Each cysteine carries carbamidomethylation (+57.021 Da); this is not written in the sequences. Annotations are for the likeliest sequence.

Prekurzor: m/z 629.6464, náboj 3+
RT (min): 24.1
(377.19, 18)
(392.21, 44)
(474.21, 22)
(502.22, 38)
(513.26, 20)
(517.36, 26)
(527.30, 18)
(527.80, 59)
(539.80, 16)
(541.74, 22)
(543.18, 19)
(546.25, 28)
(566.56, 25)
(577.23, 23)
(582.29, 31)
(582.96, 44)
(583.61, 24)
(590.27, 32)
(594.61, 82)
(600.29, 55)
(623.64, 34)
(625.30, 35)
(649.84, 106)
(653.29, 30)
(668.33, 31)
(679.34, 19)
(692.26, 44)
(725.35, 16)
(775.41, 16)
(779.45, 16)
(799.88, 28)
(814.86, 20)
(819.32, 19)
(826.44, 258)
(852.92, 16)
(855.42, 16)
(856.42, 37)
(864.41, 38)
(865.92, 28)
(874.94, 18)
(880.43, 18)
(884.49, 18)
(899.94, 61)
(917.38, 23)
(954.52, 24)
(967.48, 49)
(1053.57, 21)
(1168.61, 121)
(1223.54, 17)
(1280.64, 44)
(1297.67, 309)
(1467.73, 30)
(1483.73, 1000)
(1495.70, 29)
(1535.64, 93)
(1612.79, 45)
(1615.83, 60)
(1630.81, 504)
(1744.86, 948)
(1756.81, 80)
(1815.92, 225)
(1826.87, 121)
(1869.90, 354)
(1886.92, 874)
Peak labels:
y4: 392.21
y8: 826.44
y9: 954.52
y10++: 527.30
y11: 1168.61
y12: 1297.67
y13: 1483.73
y14: 1630.81
y15: 1744.86
y15+++: 582.29
y16: 1815.92
b5: 590.27
b13: 1495.70
y12-NH3: 1280.64
y14-H2O: 1612.79
y15-NH3++: 864.41
y16-NH3++: 899.94
a13: 1467.73
prec-H2O+++: 623.64
prec: 1886.92
NFWE internal: 577.23
Interpretation: AANFWEDVKPSHLGTSK (confident)
Mods: none; Molecular formula: C85H127N23O26; Calculated mass: 1885.9323 Da; Precursor error: -7.9 ppm; Intensity explained: 72%; Bond coverage: 10 of 16; Protein: Uncharacterized protein (PDIGIT_LOCUS1838, A0A9W4U3Y3); Location: 342-358

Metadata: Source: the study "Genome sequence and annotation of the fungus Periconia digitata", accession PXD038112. The biological source of the sample is Periconia digitata. Conditions of this sample: strain: Y3 (CNCM I-4278); material: mycelium. Digestion was done with trypsin. Instrument of acquisition: timsTOF Pro.